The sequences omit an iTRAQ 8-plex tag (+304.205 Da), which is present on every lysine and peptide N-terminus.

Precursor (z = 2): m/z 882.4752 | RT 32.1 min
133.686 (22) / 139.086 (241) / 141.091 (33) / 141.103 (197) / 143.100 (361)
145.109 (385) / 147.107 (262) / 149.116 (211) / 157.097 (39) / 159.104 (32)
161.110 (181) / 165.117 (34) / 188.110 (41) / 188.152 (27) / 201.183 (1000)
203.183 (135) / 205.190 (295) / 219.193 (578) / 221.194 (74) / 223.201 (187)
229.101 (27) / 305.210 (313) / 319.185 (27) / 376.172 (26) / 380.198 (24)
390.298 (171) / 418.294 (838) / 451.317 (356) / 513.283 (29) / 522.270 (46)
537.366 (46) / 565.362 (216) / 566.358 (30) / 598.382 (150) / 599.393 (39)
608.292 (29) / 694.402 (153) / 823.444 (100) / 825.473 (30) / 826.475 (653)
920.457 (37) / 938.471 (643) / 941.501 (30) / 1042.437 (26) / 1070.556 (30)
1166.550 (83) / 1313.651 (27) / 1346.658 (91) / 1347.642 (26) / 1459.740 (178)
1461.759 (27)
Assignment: LFEEDPMFK (99%)
Modified residues: only the fixed ones
Formula: C68[13C]14H126N16[15N]2O22S
Error: -3.8 ppm
Cleavages seen: 7 of 8
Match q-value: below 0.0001
Source protein: Fetuin B (A0A3Q1EAE6)
Organism: Acanthochromis polyacanthus
Observed mass: 1762.936 Da
Order not fixed by the main ion series: P6-M7
Identified fragments:
229.101: internal PM
305.210: whole tag
390.298: a1
418.294: b1
451.317: y1
537.366: a2
565.362: b2
598.382: y2
694.402: b3
823.444: b4
826.475: y4
920.457: b5-H2O
938.471: b5
941.501: y5
1166.550: b7
1346.658: y8

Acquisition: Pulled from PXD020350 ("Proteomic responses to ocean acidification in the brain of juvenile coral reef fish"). The sample is from Acanthochromis polyacanthus. Whole brain proteins from AllPrep flow-through, acetone precipitated, urea lysis, trypsin digestion, Sep-Pak desalting, iTRAQ 8-plex labelling of pooled samples, SCX fractionation into 15 fractions, nanoLC-MS/MS on Q Exactive HF, positive mode, top-10 HCD, three technical replicates. The sample: material: whole brain; time: juvenile, 5 weeks old; extract: protein, tryptic peptides, SCX fractionated; mixed channels: control and elevated CO2 (short-term, long-term, inter-generational) for sensitive and tolerant parental phenotypes. Proteolysis: trypsin. Instrument for these spectra: Q Exactive HF.